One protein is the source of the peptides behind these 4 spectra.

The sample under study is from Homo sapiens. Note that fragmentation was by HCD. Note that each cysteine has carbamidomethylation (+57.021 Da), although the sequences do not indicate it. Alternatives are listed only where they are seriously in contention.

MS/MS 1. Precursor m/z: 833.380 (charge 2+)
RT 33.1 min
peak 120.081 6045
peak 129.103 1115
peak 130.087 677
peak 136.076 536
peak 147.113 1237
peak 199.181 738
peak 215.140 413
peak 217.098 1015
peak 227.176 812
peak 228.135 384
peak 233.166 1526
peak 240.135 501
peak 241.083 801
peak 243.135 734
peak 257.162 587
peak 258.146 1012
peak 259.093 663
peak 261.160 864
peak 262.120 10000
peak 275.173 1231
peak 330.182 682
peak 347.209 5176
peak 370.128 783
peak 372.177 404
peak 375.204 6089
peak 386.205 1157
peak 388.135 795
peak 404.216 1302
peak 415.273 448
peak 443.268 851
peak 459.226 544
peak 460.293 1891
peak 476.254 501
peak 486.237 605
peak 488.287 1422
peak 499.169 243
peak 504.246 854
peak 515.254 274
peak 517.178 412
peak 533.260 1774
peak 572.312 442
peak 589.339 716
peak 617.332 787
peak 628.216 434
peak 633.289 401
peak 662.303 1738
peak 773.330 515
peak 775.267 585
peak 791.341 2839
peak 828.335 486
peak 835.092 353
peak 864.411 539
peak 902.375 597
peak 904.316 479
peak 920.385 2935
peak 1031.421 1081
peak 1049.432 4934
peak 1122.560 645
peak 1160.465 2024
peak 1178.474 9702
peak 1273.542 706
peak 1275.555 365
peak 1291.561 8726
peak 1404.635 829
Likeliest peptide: GGFILEEEEEEEQK
Match probability: 99%
Fragment ions:
peak 120.081 6045 = immonium F
peak 129.103 1115 = y(1)-H2O
peak 130.087 677 = y(1)-NH3
peak 136.076 536 = none
peak 147.113 1237 = y(1)
peak 199.181 738 = internal-IL-CO
peak 215.140 413 = internal-LE-CO
peak 217.098 1015 = none
peak 227.176 812 = internal-IL
peak 228.135 384 = none
peak 233.166 1526 = internal-FI-CO
peak 240.135 501 = none
peak 241.083 801 = internal-EE-H2O
peak 243.135 734 = internal-LE
peak 257.162 587 = y(2)-H2O
peak 258.146 1012 = y(2)-NH3
peak 259.093 663 = internal-EE
peak 261.160 864 = internal-FI
peak 262.120 10000 = b(3)
peak 275.173 1231 = y(2)
peak 330.182 682 = none
peak 347.209 5176 = a(4)
peak 370.128 783 = internal-EEE-H2O
peak 372.177 404 = internal-LEE
peak 375.204 6089 = b(4)
peak 386.205 1157 = y(3)-H2O
peak 388.135 795 = internal-EEE
peak 404.216 1302 = y(3)
peak 415.273 448 = none
peak 443.268 851 = none
peak 459.226 544 = none
peak 460.293 1891 = a(5)
peak 476.254 501 = none
peak 486.237 605 = none
peak 488.287 1422 = b(5)
peak 499.169 243 = none
peak 504.246 854 = none
peak 515.254 274 = none
peak 517.178 412 = internal-EEEE
peak 533.260 1774 = y(4)
peak 572.312 442 = none
peak 589.339 716 = a(6)
peak 617.332 787 = b(6)
peak 628.216 434 = none
peak 633.289 401 = none
peak 662.303 1738 = y(5)
peak 773.330 515 = y(6)-H2O
peak 775.267 585 = none
peak 791.341 2839 = y(6)
peak 828.335 486 = none
peak 835.092 353 = none
peak 864.411 539 = none
peak 902.375 597 = y(7)-H2O
peak 904.316 479 = none
peak 920.385 2935 = y(7)
peak 1031.421 1081 = y(8)-H2O
peak 1049.432 4934 = y(8)
peak 1122.560 645 = none
peak 1160.465 2024 = y(9)-H2O
peak 1178.474 9702 = y(9)
peak 1273.542 706 = y(10)-H2O
peak 1275.555 365 = none
peak 1291.561 8726 = y(10)
peak 1404.635 829 = y(11)

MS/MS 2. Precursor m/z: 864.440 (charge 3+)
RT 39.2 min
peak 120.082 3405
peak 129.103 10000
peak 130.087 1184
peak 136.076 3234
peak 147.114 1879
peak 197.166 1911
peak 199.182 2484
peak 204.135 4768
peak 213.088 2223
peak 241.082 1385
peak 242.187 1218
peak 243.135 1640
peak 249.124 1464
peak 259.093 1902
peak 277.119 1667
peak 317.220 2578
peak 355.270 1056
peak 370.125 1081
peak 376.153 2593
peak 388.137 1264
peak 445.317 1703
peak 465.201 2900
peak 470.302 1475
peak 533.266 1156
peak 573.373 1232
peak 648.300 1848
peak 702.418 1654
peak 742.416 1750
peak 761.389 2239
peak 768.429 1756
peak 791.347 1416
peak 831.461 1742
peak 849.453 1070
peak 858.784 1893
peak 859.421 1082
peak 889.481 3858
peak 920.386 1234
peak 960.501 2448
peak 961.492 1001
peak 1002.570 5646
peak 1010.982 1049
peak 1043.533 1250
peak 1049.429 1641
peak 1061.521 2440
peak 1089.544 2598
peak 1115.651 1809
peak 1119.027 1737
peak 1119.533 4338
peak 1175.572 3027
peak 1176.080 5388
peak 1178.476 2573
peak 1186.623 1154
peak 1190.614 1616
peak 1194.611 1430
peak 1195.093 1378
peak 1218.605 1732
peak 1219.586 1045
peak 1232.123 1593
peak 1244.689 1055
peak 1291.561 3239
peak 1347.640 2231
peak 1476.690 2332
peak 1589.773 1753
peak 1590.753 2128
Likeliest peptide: KIIDTGGGFILEEEEEEEQKIGK
Match probability: 99%
Fragment ions:
peak 120.082 3405 = immonium F
peak 129.103 10000 = y(1)-H2O
peak 130.087 1184 = y(1)-NH3
peak 136.076 3234 = none
peak 147.114 1879 = y(1)
peak 197.166 1911 = none
peak 199.182 2484 = none
peak 204.135 4768 = y(2)
peak 213.088 2223 = none
peak 241.082 1385 = internal-EE-H2O
peak 242.187 1218 = b(2)
peak 243.135 1640 = internal-LE
peak 249.124 1464 = none
peak 259.093 1902 = internal-EE
peak 277.119 1667 = none
peak 317.220 2578 = y(3)
peak 355.270 1056 = b(3)
peak 370.125 1081 = internal-EEE-H2O
peak 376.153 2593 = none
peak 388.137 1264 = internal-EEE
peak 445.317 1703 = y(4)
peak 465.201 2900 = none
peak 470.302 1475 = b(4)
peak 533.266 1156 = none
peak 573.373 1232 = y(5)
peak 648.300 1848 = none
peak 702.418 1654 = y(6)
peak 742.416 1750 = b(8)
peak 761.389 2239 = none
peak 768.429 1756 = none
peak 791.347 1416 = none
peak 831.461 1742 = y(7)
peak 849.453 1070 = none
peak 858.784 1893 = parent-NH3+++
peak 859.421 1082 = none
peak 889.481 3858 = b(9)
peak 920.386 1234 = none
peak 960.501 2448 = y(8)
peak 961.492 1001 = none
peak 1002.570 5646 = b(10)
peak 1010.982 1049 = y(18)++
peak 1043.533 1250 = none
peak 1049.429 1641 = none
peak 1061.521 2440 = y(19)++
peak 1089.544 2598 = y(9)
peak 1115.651 1809 = b(11)
peak 1119.027 1737 = y(20)++
peak 1119.533 4338 = y(20)++ isotope
peak 1175.572 3027 = y(21)++
peak 1176.080 5388 = y(21)++ isotope
peak 1178.476 2573 = none
peak 1186.623 1154 = none
peak 1190.614 1616 = none
peak 1194.611 1430 = b(21)++
peak 1195.093 1378 = none
peak 1218.605 1732 = y(10)
peak 1219.586 1045 = none
peak 1232.123 1593 = y(22)++
peak 1244.689 1055 = b(12)
peak 1291.561 3239 = none
peak 1347.640 2231 = y(11)
peak 1476.690 2332 = y(12)
peak 1589.773 1753 = y(13)
peak 1590.753 2128 = none

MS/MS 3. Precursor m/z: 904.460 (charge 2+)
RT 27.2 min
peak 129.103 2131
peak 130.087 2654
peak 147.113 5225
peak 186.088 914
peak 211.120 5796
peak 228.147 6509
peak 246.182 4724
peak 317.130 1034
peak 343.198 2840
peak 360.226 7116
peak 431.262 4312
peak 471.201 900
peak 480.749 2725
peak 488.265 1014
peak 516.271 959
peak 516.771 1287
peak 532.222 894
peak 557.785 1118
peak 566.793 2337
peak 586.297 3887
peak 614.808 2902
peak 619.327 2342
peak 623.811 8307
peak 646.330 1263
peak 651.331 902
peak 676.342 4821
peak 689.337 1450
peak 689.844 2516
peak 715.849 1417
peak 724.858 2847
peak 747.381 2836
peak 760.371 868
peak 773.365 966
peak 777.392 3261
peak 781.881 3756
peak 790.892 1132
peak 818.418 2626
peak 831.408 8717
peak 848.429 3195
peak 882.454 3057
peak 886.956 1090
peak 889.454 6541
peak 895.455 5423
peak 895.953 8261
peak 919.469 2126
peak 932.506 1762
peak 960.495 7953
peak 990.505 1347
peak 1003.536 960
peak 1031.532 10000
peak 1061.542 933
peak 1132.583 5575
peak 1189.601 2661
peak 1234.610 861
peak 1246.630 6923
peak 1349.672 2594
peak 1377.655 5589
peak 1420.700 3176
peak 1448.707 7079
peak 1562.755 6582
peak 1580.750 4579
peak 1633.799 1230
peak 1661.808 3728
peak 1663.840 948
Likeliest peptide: ARPYSATAAAATGGMANVK
Match probability: 99%
Fragment ions:
peak 129.103 2131 = y(1)-H2O
peak 130.087 2654 = y(1)-NH3
peak 147.113 5225 = y(1)
peak 186.088 914 = internal-AN
peak 211.120 5796 = b(2)-NH3
peak 228.147 6509 = b(2)
peak 246.182 4724 = y(2)
peak 317.130 1034 = internal-MAN
peak 343.198 2840 = y(3)-NH3
peak 360.226 7116 = y(3)
peak 431.262 4312 = y(4)
peak 471.201 900 = none
peak 480.749 2725 = b(10)++
peak 488.265 1014 = b(4)
peak 516.271 959 = b(11)++
peak 516.771 1287 = none
peak 532.222 894 = none
peak 557.785 1118 = b(12)-H2O++
peak 566.793 2337 = b(12)++
peak 586.297 3887 = b(13)-H2O++
peak 614.808 2902 = b(14)-H2O++
peak 619.327 2342 = y(6)
peak 623.811 8307 = b(14)++
peak 646.330 1263 = b(6)
peak 651.331 902 = none
peak 676.342 4821 = y(7)
peak 689.337 1450 = b(15)++
peak 689.844 2516 = none
peak 715.849 1417 = b(16)-H2O++
peak 724.858 2847 = b(16)++
peak 747.381 2836 = b(7)
peak 760.371 868 = y(8)-NH3
peak 773.365 966 = b(17)-NH3++
peak 777.392 3261 = y(8)
peak 781.881 3756 = b(17)++
peak 790.892 1132 = y(17)++
peak 818.418 2626 = b(8)
peak 831.408 8717 = b(18)++
peak 848.429 3195 = y(9)
peak 882.454 3057 = none
peak 886.956 1090 = none
peak 889.454 6541 = b(9)
peak 895.455 5423 = parent-H2O++
peak 895.953 8261 = parent-NH3++
peak 919.469 2126 = y(10)
peak 932.506 1762 = none
peak 960.495 7953 = b(10)
peak 990.505 1347 = y(11)
peak 1003.536 960 = a(11)
peak 1031.532 10000 = b(11)
peak 1061.542 933 = y(12)
peak 1132.583 5575 = b(12)
peak 1189.601 2661 = b(13)
peak 1234.610 861 = none
peak 1246.630 6923 = b(14)
peak 1349.672 2594 = a(15)
peak 1377.655 5589 = b(15)
peak 1420.700 3176 = a(16)
peak 1448.707 7079 = b(16)
peak 1562.755 6582 = b(17)
peak 1580.750 4579 = none
peak 1633.799 1230 = none
peak 1661.808 3728 = b(18)
peak 1663.840 948 = none

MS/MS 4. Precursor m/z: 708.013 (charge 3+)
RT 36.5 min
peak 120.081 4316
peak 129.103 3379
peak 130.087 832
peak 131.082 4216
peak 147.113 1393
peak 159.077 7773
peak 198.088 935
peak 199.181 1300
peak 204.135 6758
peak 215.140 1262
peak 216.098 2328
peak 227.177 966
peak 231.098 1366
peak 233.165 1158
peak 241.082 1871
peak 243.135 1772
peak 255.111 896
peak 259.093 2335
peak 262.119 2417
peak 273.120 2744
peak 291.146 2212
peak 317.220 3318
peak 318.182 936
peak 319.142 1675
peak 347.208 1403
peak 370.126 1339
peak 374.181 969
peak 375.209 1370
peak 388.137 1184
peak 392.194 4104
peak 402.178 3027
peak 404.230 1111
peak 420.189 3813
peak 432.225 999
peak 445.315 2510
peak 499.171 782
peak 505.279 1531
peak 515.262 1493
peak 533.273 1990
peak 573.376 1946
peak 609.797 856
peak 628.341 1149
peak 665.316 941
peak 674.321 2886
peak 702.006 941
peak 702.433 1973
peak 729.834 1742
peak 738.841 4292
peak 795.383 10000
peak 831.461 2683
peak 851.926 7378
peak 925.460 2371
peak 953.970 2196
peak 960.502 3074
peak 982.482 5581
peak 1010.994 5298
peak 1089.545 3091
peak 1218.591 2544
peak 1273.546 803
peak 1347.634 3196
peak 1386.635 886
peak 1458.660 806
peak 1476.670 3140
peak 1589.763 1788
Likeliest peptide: TGGGFILEEEEEEEQKIGK
Match probability: 99%
Fragment ions:
peak 120.081 4316 = immonium F
peak 129.103 3379 = y(1)-H2O
peak 130.087 832 = y(1)-NH3
peak 131.082 4216 = a(2)
peak 147.113 1393 = y(1)
peak 159.077 7773 = b(2)
peak 198.088 935 = b(3)-H2O
peak 199.181 1300 = internal-IL-CO
peak 204.135 6758 = y(2)
peak 215.140 1262 = internal-LE-CO
peak 216.098 2328 = b(3)
peak 227.177 966 = internal-IL
peak 231.098 1366 = internal-EE-CO
peak 233.165 1158 = none
peak 241.082 1871 = internal-EE-H2O
peak 243.135 1772 = internal-LE
peak 255.111 896 = b(4)-H2O
peak 259.093 2335 = internal-EE
peak 262.119 2417 = internal-GGF
peak 273.120 2744 = b(4)
peak 291.146 2212 = none
peak 317.220 3318 = y(3)
peak 318.182 936 = internal-GFI
peak 319.142 1675 = internal-GGGF
peak 347.208 1403 = none
peak 370.126 1339 = internal-EEE-H2O
peak 374.181 969 = none
peak 375.209 1370 = none
peak 388.137 1184 = internal-EEE
peak 392.194 4104 = a(5)
peak 402.178 3027 = b(5)-H2O
peak 404.230 1111 = none
peak 420.189 3813 = b(5)
peak 432.225 999 = none
peak 445.315 2510 = y(4)
peak 499.171 782 = none
peak 505.279 1531 = a(6)
peak 515.262 1493 = b(6)-H2O
peak 533.273 1990 = b(6)
peak 573.376 1946 = y(5)
peak 609.797 856 = y(10)++
peak 628.341 1149 = b(7)-H2O
peak 665.316 941 = y(11)-H2O++
peak 674.321 2886 = y(11)++
peak 702.006 941 = parent-H2O+++
peak 702.433 1973 = none
peak 729.834 1742 = y(12)-H2O++
peak 738.841 4292 = y(12)++
peak 795.383 10000 = y(13)++
peak 831.461 2683 = y(7)
peak 851.926 7378 = y(14)++
peak 925.460 2371 = y(15)++
peak 953.970 2196 = y(16)++
peak 960.502 3074 = y(8)
peak 982.482 5581 = y(17)++
peak 1010.994 5298 = y(18)++
peak 1089.545 3091 = y(9)
peak 1218.591 2544 = y(10)
peak 1273.546 803 = none
peak 1347.634 3196 = y(11)
peak 1386.635 886 = none
peak 1458.660 806 = y(12)-H2O
peak 1476.670 3140 = y(12)
peak 1589.763 1788 = y(13)

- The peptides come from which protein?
  DNA repair protein complementing XP-A cells (XPA, P23025).

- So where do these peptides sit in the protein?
  ARPYSATAAAATGGMANVK (45-63), KIIDTGGGFILEEEEEEEQKIGK (67-89), TGGGFILEEEEEEEQKIGK (71-89), GGFILEEEEEEEQK (73-86).

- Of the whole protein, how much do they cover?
  Of 273 residues, they cover 42 (15%).